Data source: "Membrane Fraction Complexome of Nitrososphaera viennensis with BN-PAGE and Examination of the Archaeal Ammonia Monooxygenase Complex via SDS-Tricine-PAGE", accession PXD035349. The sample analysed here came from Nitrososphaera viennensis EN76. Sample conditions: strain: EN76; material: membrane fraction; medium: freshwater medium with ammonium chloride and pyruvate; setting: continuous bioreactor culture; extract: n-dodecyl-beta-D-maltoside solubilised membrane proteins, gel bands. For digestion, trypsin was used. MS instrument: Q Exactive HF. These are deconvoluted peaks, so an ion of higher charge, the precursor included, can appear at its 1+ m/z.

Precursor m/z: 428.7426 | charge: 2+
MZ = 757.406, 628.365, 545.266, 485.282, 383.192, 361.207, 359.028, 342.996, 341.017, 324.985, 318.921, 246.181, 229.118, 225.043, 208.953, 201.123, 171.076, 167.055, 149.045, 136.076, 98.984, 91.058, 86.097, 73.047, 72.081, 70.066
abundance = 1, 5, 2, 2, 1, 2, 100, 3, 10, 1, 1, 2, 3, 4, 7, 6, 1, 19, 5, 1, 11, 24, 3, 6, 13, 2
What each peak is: y2+ +VK 246.181 | y3+ +D 361.207 | y6+ +GPI 628.365 | y7+ +E 757.406 | b2+ +VE 229.118 | b4+ +GP 383.192 | a2+ 201.123 | imm. P 70.066 | imm. V 72.081 | imm. L/I 86.097
Call: VEGPIDVK
Confidence: 0.99
Alternatives: none found
Formula: C38H65N9O13; Calculated mass: 855.4702 Da; Precursor mass error: +0.5 ppm; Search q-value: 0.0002; Species: Nitrososphaera viennensis; Measured neutral mass: 855.471 Da; Residues the ladder does not order: G3-P4, V7-K8